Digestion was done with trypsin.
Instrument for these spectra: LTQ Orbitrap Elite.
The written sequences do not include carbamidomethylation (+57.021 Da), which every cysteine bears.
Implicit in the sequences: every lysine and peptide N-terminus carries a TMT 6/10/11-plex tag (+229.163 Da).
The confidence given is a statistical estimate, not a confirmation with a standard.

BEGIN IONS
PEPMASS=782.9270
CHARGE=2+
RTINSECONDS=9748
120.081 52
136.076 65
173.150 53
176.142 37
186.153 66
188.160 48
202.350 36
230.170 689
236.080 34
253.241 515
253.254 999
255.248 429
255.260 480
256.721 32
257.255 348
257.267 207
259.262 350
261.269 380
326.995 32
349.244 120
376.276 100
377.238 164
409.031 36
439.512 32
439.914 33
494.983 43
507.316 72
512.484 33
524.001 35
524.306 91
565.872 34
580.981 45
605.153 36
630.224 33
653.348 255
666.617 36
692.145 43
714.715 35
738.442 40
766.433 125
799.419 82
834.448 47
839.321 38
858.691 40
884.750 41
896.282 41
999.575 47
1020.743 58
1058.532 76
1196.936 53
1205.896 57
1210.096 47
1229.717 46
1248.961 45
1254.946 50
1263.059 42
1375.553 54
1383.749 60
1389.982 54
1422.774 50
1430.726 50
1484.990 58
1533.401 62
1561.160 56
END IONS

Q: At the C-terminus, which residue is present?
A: The residue is lysine (K).

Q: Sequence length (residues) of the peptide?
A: The peptide has 8 residues.

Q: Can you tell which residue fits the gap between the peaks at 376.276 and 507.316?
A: The match is methionine (M): gap 131.040, residue mass 131.040.

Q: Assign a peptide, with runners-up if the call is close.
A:
1. FFELYEMK, 0.99

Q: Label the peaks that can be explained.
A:
imm. F	120.081
imm. Y	136.076
whole tag	230.170
a1	349.244
y1	376.276
b1	377.238
y2	507.316
b2	524.306
b3	653.348
a4	738.442
b4	766.433
y4	799.419
b6	1058.532

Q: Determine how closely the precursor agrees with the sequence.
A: The error is -1.2 ppm relative to the theoretical m/z of 782.9279.

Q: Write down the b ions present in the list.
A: b1, b2, b3, b4 and b6.

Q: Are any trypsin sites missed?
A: Zero missed sites.

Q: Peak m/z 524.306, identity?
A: Assignment for m/z 524.306: b2, i.e. the first 2 residues (FF), charge 1+.